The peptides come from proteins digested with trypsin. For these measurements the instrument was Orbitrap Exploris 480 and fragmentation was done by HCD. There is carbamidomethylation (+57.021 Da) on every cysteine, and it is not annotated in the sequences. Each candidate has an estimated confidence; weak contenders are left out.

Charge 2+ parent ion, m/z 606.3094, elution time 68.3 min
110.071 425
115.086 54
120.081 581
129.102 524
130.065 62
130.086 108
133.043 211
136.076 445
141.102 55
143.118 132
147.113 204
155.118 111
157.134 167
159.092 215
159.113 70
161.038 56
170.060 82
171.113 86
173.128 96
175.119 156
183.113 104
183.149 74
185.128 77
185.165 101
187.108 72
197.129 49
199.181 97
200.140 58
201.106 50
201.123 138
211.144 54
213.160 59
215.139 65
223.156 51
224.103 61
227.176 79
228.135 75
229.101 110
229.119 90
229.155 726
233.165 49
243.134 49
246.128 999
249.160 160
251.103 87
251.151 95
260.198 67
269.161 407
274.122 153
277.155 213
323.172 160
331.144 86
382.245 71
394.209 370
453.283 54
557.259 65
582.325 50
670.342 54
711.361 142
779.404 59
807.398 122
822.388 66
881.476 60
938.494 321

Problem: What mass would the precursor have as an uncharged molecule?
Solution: Mass (neutral) 1210.604 Da, computed as (m/z − 1.00728) × 2.

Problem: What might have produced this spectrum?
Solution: CLGGLEEALHI - 99%

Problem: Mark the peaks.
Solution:
immonium H: 110.071
a1: 133.043
internal-LGG: 228.135
a2: 246.128
y2-H2O: 251.151
y2: 269.161
b2: 274.122
b3: 331.144
y3: 382.245
y4: 453.283
y5: 582.325
y6: 711.361
y8: 881.476
y9: 938.494

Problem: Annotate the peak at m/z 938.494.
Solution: m/z 938.494 is assigned as y9, that is, the last 9 residues (GGLEEALHI), charge 1+.

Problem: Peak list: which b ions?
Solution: b2 and b3.

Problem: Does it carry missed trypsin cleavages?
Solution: There are none.